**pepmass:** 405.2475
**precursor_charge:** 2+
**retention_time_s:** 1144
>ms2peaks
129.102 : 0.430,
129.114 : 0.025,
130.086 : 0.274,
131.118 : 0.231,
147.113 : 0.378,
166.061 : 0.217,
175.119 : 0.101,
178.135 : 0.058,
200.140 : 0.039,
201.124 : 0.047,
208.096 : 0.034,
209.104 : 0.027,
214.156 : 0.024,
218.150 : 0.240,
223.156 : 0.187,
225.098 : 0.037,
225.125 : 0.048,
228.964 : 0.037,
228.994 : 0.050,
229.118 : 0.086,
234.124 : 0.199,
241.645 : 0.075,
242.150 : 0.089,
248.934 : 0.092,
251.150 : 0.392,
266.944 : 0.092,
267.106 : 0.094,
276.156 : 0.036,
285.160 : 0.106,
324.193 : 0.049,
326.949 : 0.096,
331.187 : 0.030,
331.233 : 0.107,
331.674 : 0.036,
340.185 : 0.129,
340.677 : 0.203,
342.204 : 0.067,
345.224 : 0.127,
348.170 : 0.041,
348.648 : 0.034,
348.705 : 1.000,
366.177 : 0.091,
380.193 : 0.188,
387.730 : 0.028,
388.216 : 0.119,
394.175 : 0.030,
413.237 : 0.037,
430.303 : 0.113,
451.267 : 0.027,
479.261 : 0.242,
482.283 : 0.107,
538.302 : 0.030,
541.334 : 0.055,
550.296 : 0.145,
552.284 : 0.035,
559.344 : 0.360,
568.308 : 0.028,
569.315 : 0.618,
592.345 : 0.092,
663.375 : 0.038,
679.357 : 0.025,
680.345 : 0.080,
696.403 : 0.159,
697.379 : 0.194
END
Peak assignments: 147.113 is y1, 218.150 is y2, 331.233 is y3, 430.303 is y4, 559.344 is y5, 696.403 is y6, 348.705 is y6^2, 251.150 is b2, 380.193 is b3, 479.261 is b4, 592.345 is b5, 129.102 is y1-H2O, 130.086 is y1-NH3, 200.140 is y2-H2O, 201.124 is y2-NH3, 541.334 is y5-H2O, 223.156 is a2, 451.267 is a4, 229.118 is internal-EV, 267.106 is internal-HE, 324.193 is internal-EVL-H2O, 342.204 is internal-EVL, 366.177 is internal-HEV, 413.237 is internal-EVLA
Likeliest peptide: LHEVLAK (99%)
Monoisotopic mass: 808.4807 Da
Precursor mass error: -0.3 ppm
Backbone bonds with an ion: 6 of 6
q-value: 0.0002
Measured neutral mass: 808.480 Da
Order taken from the database: none

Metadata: Experimental condition: organism: Metallosphaera javensis and Candidatus Micrarchaeota ARM-1; material: whole cells; treatment: co-culture with symbiont ARM-1. Protein digestion was performed with trypsin. Fragmentation by HCD; spectra measured on Orbitrap Exploris 480.